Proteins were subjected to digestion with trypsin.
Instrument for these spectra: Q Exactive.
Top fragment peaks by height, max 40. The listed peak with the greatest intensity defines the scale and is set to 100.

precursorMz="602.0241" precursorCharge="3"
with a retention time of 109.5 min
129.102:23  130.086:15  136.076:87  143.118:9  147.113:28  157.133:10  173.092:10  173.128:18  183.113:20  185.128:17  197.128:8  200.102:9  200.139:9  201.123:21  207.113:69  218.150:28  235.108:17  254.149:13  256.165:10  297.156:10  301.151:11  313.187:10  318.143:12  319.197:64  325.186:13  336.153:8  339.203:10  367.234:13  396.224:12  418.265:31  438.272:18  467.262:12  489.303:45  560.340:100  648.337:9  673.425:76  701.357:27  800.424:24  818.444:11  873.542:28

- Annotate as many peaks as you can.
  147.113,y1
218.150,y2
319.197,y3
418.265,y4
489.303,y5
560.340,y6
673.425,y7
873.542,y9
235.108,b2
336.153,b3
648.337,b6
818.444,b8
129.102,y1-18
130.086,y1-17
200.139,y2-18
201.123,y2-17
318.143,b3-18
701.357,b7-18
800.424,b8-18
207.113,a2
157.133,int(LA-28)
173.092,int(TA)
185.128,int(LA)
200.102,int(AQ)
256.165,int(LAA)
301.151,int(TAQ)
313.187,int(AQL)
136.076,immonium Y

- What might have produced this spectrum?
  AYTAQLAVLSILAAVTAK
Match probability: 0.99

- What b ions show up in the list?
  b2, b3, b6 and b8.